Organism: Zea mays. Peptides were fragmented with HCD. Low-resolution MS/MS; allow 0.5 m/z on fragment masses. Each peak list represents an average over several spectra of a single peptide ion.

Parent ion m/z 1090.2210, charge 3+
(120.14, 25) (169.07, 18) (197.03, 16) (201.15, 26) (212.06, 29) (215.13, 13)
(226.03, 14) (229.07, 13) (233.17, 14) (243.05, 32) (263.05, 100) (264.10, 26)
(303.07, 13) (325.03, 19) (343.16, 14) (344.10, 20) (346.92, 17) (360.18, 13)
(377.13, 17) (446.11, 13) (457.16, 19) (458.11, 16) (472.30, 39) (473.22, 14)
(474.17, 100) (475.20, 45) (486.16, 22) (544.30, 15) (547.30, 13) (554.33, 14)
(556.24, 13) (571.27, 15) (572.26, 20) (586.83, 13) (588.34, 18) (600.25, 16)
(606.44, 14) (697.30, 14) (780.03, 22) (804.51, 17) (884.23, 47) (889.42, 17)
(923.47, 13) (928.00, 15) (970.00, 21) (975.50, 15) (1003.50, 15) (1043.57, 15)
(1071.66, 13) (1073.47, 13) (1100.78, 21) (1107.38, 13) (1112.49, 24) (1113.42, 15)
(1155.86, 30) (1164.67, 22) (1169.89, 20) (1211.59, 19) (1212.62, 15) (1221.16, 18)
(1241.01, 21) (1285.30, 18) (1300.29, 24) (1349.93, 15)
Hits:
1) DINQTQQIQNFGDPFVLVVHEGETLAEVK (confidence 99%)
Molecular formula: C145H226N38O48
Monoisotopic mass: 3267.6412 Da
Intensity explained: 33%
Order not fixed by the main ion series: D1-I2, Q4-T5, G12-D13, P14-V18, E21-G22, E23-L25, A26-K29
Peaks accounted for:
mz,ion
120.14,Imm-F
201.15,a2
229.07,b2
325.03,b3-18
343.16,b3
446.11,y4
544.30,a5
554.33,b5-18
572.26,b5
606.44,y11^2
884.23,y16^2
923.47,b16^2 or b8-18
970.00,y18^2
975.50,y9
1043.57,y19^2
1100.78,y20^2
1112.49,y10
1113.42,y10 M+1
1164.67,y21^2
1211.59,y11
1212.62,y11 M+1
1221.16,y22^2
1241.01,b22^2
1285.30,y23^2